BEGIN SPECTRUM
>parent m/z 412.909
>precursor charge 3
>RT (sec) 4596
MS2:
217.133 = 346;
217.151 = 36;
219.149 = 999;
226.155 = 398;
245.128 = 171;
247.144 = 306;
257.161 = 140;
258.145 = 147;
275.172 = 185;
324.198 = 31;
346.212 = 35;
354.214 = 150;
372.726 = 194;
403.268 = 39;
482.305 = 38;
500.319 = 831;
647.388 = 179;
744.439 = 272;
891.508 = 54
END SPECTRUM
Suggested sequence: VFVFPFPKQK
Estimated confidence: 0.99
Other candidates: none
Modified residues: none; Chemical formula: C64H93N13O12; Calculated mass: 1235.7067 Da; Share of listed intensity explained: 99%; Cleavages seen: 7 of 9; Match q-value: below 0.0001; Precursor neutral mass: 1235.705 Da
Fragment assignments: 275.172 -> y2+; 403.268 -> y3+; 500.319 -> y4+; 647.388 -> y5+; 324.198 -> y5++; 744.439 -> y6+; 372.726 -> y6++; 891.508 -> y7+; 247.144 -> b2+; 346.212 -> b3+; 257.161 -> y2-H2O+; 258.145 -> y2-NH3+; 482.305 -> y4-H2O+; 219.149 -> a2+; 217.133 -> internal FP-CO; 226.155 -> internal PK; 245.128 -> internal FP; 354.214 -> internal PKQ

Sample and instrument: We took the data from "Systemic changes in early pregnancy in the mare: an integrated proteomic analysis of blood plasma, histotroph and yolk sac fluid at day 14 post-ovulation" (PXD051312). Organism(s): Equus caballus. Proteins were cut into peptides with trypsin. The peptide ions were fragmented by HCD.